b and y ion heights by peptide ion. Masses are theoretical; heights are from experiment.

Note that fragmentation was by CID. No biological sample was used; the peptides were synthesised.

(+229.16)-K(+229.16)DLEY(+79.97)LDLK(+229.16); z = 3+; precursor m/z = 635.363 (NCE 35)
m=294.218;h=50 [b1^2] / m=302.697;h=70 [y3^2] / m=351.731;h=859 [b2^2] / m=376.276;h=150 [y1] / m=408.273;h=160 [b3^2] / m=472.794;h=240 [b4^2] /
m=489.360;h=549 [y2] / m=545.275;h=60 [y6^2] / m=587.428;h=50 [b1] / m=594.309;h=380 [b5^2] / m=601.817;h=20 [y7^2] / m=604.387;h=380 [y3] /
m=650.851;h=130 [b6^2] / m=659.331;h=60 [y8^2] / m=702.455;h=50 [b2] / m=708.365;h=999 [b7^2] / m=717.471;h=120 [y4] / m=764.907;h=120 [b8^2] /
m=815.539;h=30 [b3] / m=944.582;h=10 [b4] / m=960.500;h=80 [y5] / m=1089.543;h=20 [y6] / m=1202.627;h=150 [y7] / m=1317.654;h=20 [y8] /
m=1415.722;h=10 [b7]

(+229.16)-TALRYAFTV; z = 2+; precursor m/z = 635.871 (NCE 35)
m=219.134;h=54 [y2] / m=331.218;h=67 [b1] / m=336.224;h=108 [b4^2] / m=402.255;h=67 [b2] / m=417.755;h=54 [b5^2] / m=435.248;h=67 [y7^2] /
m=453.274;h=81 [b6^2] / m=515.339;h=67 [b3] / m=526.808;h=203 [b7^2] / m=577.332;h=999 [b8^2] / m=671.440;h=40 [b4] / m=756.404;h=40 [y6] /
m=869.488;h=67 [y7] / m=905.541;h=54 [b6] / m=940.525;h=162 [y8] / m=1052.609;h=81 [b7] / m=1153.657;h=13 [b8]

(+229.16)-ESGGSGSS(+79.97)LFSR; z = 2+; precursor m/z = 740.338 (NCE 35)
m=262.151;h=60 [y2] / m=359.213;h=200 [b1] / m=388.671;h=20 [y6^2] / m=409.219;h=230 [y3] / m=417.181;h=110 [y7^2] / m=446.245;h=90 [b2] /
m=489.208;h=100 [y9^2] / m=503.266;h=60 [b3] / m=517.719;h=130 [y10^2] / m=522.303;h=619 [y4] / m=560.288;h=170 [b4] / m=561.235;h=50 [y11^2] /
m=647.320;h=999 [b5] / m=689.302;h=190 [y5] / m=704.341;h=260 [b6] / m=776.334;h=50 [y6] / m=791.373;h=90 [b7] / m=833.355;h=60 [y7] /
m=920.387;h=70 [y8] / m=958.372;h=40 [b8] / m=977.409;h=100 [y9] / m=1034.430;h=80 [y10] / m=1071.456;h=40 [b9] / m=1121.462;h=170 [y11] /
m=1218.524;h=80 [b10] / m=1305.556;h=90 [b11]